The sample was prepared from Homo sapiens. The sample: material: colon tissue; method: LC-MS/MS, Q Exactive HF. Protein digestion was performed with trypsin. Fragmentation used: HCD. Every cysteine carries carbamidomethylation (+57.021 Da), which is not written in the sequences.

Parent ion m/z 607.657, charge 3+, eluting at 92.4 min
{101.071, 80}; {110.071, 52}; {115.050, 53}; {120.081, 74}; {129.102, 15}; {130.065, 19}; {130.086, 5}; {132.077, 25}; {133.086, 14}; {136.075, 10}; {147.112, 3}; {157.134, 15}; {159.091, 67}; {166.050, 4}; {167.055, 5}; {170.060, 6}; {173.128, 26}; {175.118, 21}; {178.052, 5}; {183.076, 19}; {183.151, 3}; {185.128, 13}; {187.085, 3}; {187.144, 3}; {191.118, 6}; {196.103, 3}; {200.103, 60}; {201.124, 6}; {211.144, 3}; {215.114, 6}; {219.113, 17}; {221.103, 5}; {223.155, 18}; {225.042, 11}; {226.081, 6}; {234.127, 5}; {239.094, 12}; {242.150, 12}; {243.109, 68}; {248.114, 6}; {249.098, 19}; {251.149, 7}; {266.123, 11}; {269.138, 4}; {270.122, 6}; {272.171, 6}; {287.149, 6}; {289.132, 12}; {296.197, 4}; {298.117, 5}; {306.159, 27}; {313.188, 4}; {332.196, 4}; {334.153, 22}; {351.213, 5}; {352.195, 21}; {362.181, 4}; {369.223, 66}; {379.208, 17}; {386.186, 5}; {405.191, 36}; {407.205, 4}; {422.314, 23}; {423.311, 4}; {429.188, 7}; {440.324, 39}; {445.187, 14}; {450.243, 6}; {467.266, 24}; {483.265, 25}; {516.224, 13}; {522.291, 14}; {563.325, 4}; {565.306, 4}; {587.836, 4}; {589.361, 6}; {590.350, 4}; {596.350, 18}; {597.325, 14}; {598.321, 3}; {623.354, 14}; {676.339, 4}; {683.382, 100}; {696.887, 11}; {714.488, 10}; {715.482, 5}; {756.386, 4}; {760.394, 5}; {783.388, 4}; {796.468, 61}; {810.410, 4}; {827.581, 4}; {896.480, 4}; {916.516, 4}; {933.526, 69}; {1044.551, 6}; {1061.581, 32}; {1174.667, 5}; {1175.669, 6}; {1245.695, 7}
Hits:
1. [Carbamyl]-AQWFAIQHISLNPPR | almost certain, 99%
PTMs: carbamylation on the N-terminus
Calculated monoisotopic mass: 1819.9482 Da
Intensity explained: 70%
Protein match: Eosinophil cationic protein (RNASE3, P12724)
Organism: Homo sapiens
Neutral mass: 1819.949 Da
Order not fixed by the main ion series: none
Annotated peaks: Imm-Q at 101.071; Imm-H at 110.071; b1 at 115.050; Imm-F at 120.081; internal-AI-CO at 157.134; Imm-W at 159.091; internal-IS-CO at 173.128; y1 at 175.118; internal-AI at 185.128; internal-FA-CO at 191.118; internal-IS at 201.124; a2 at 215.114; internal-FA at 219.113; internal-HI-CO at 223.155; b2-NH3 at 226.081; internal-IQ at 242.150; b2 at 243.109; internal-HI at 251.149; internal-QH at 266.123; y2 at 272.171; internal-WF-CO at 306.159; internal-AIQ at 313.188; internal-FAI at 332.196; internal-WF at 334.153; y3-H2O at 351.213; y3-NH3 at 352.195; y3 at 369.223; internal-IQH at 379.208; internal-WFA at 405.191; b3 at 429.188; internal-AIQH at 450.243; y8 2+ at 467.266; y4 at 483.265; y9-H2O 2+ at 522.291; y10 2+ at 587.836; y5 at 596.350; y11 2+ at 623.354; y6 at 683.382; y12 2+ at 696.887; y7 at 796.468; y8 at 933.526; y9-NH3 at 1044.551; y9 at 1061.581; y10 at 1174.667; y10 isotope at 1175.669; y11 at 1245.695